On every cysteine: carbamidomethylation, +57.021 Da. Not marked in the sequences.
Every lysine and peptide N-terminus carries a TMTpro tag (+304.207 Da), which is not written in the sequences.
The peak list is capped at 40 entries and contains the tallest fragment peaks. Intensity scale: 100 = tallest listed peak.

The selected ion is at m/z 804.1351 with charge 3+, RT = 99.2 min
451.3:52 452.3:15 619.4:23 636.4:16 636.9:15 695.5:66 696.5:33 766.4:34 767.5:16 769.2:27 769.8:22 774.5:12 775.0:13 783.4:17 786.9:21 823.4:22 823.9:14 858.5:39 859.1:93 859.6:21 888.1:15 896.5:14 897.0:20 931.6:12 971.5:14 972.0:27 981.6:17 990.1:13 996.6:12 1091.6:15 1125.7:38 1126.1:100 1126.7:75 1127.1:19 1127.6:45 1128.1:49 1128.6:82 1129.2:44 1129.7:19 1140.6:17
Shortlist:
- QSVFPFESGKPFK | confident
Modifications: only the fixed ones
Bond coverage: 6 of 12
Source protein: Galectin-3 (LGALS3, P17931)
Position in protein: 187-199
Measured neutral mass: 2409.383 Da
Explained peaks:
y1 451.3
y1 isotope 452.3
b3 619.4
y6^2+ 636.4
y3 695.5
y3 isotope 696.5
b4 766.4
b4 isotope 767.5
y8^2+ 774.5
y9^2+ 823.4
b10^2+ 858.5
y10^2+ 897.0
b12-NH3^2+ or b12-H2O^2+ 972.0

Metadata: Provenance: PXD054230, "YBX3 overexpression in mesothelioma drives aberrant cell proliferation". The sample was prepared from Homo sapiens. Sample details: material: cultured cells; mixed conditions: mesothelioma patient-derived cell lines 7T, 8T, 13T and healthy primary control cells. Proteins were subjected to digestion with trypsin. Peptides were fragmented with CID and the spectra were recorded on Orbitrap Fusion Lumos. Fragment m/z values are accurate only to about 0.5.